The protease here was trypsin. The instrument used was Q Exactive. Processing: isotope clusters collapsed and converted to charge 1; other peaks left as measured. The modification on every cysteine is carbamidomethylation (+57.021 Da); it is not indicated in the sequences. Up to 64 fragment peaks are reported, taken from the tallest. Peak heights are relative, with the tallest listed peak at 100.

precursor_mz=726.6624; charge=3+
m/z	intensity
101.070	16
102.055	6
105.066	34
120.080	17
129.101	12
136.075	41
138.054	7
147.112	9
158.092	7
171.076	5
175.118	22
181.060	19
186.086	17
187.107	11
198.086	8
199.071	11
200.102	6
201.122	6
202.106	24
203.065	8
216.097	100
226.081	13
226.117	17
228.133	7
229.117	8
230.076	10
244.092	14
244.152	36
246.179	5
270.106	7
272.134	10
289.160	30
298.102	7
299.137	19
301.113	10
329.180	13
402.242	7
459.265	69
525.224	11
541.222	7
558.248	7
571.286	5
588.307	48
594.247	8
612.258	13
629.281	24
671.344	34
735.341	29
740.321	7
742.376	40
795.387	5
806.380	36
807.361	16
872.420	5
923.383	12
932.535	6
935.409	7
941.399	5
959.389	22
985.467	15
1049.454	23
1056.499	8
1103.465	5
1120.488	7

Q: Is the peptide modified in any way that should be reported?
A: Yes, list oxidation on M15.

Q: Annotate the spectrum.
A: y1 = 175.118 | y2 = 289.160 | y3 = 402.242 | y4 = 459.265 | y5 = 588.307 | y6 = 735.341 | y7 = 806.380 | y8 = 935.409 | y9 = 1049.454 | y10 = 1120.488 | b2 = 216.097 | b3 = 329.180 | b5 = 558.248 | b6 = 629.281 | b9 = 959.389 | y1-17 = 158.092 | y2-17 = 272.134 | y5-17 = 571.286 | y6-64 = 671.344 | y7-64 = 742.376 | y9-64 = 985.467 | y10-64 = 1056.499 | y10-17 = 1103.465 | b2-18 = 198.086 | b2-17 = 199.071 | b5-17 = 541.222 | b6-17 = 612.258 | b7-17 = 740.321 | b9-18 = 941.399 | int NA = 186.086 | int AQ = 200.102 | int LD-28 = 201.122 | int SD = 203.065 | int NE-18 = 226.081 | int IN = 228.133 | int LD = 229.117 | int DN = 230.076 | int NE = 244.092 | int DNA = 301.113 | Imm-Q = 101.070 | Imm-E = 102.055

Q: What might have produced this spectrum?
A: SQLDNAQSDVANEAM(ox)EGINR
Estimated confidence: 99%
Next best: -

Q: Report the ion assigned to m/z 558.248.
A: m/z 558.248 is b5: the first 5 residues (SQLDN), charge 1+.

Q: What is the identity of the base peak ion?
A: m/z 216.097 is b2: the first 2 residues (SQ), charge 1+.

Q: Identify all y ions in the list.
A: y1, y2, y3, y4, y5, y6, y7, y8, y9 and y10.

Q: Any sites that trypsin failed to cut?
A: No site was missed.